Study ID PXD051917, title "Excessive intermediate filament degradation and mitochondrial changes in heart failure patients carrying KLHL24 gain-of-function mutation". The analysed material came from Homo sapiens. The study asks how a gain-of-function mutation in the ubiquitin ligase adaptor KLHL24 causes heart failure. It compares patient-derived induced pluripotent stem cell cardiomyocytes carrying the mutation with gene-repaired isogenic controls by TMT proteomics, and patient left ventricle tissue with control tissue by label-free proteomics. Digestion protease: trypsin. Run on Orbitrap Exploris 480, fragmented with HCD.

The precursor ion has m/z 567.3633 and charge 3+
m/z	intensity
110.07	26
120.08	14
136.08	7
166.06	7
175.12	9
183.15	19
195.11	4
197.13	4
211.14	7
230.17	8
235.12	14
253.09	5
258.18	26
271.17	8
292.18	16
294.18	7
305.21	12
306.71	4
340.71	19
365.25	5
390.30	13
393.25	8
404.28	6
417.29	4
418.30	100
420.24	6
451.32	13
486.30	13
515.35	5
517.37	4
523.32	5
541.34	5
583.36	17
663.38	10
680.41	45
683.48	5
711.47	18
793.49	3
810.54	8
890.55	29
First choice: [+304.2071]-LPPVVPLPPPTLR, confident
Modifications: a TMTpro tag on the N-terminus
Formula: C76[13C]7H139N17[15N]2O18
Calculated monoisotopic mass: 1699.0721 Da
Precursor error: -2.4 ppm
Intensity explained: 71%
Order not shown by the fragments: P3-V4, P10-L12
Fragment matches:
mz,ion
418.30,b1+
680.41,y6+
890.55,y8+
183.15,int. PL-CO
340.71,y6++
711.47,b4+
583.36,y5+
292.18,y5++
390.30,a1+
486.30,y4+
305.21,whole tag
663.38,y6-NH3+
175.12,y1+
271.17,y2-NH3+
393.25,int. PPVV
810.54,b5+
294.18,int. PPV
211.14,int. PL
683.48,a4+
515.35,b2+
197.13,int. PV
195.11,int. PP
793.49,y7+